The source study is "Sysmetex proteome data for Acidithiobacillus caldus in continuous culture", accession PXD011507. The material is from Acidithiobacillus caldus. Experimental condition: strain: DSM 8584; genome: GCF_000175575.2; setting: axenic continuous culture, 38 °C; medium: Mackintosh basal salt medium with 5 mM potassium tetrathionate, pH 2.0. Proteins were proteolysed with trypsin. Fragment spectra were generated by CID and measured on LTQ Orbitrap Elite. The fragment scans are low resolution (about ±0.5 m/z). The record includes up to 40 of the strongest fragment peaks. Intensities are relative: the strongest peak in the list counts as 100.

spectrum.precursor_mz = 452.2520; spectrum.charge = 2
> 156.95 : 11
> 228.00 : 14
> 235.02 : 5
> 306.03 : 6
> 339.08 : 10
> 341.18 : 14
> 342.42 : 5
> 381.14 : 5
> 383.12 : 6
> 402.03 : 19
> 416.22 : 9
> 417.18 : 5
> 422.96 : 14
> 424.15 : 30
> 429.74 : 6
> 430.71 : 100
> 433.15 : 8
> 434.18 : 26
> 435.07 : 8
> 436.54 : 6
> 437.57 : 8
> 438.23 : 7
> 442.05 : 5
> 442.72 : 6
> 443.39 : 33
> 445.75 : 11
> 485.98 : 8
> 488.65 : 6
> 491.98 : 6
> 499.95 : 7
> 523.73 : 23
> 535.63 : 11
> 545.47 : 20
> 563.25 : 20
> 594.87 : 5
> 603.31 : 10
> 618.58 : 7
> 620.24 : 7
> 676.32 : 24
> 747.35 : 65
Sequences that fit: {"[Carbamyl]-IALETWK": "85%", "something unlisted": "15%"}
Modified residues: carbamylation on the N-terminus | Molecular formula: C42H66N10O12 | Monoisotopic mass: 902.4862 Da | Precursor error: +3.6 ppm | Intensity explained: 38% | Backbone bonds with an ion: 4 of 6 | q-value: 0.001 | From protein: Ribulose bisphosphate carboxylase large chain (cbbL, A0A1E7YS71) | Position in protein: 449-455 | Measured neutral mass: 902.489 Da | Order not shown by the fragments: T5-K7
Fragment ions: b1 at 156.95, b2 at 228.00, b3 at 341.18, y3-18 at 416.22, y3 at 434.18, y3+i at 435.07, precursor-18^2 at 443.39, y4 at 563.25, y5 at 676.32, y6 at 747.35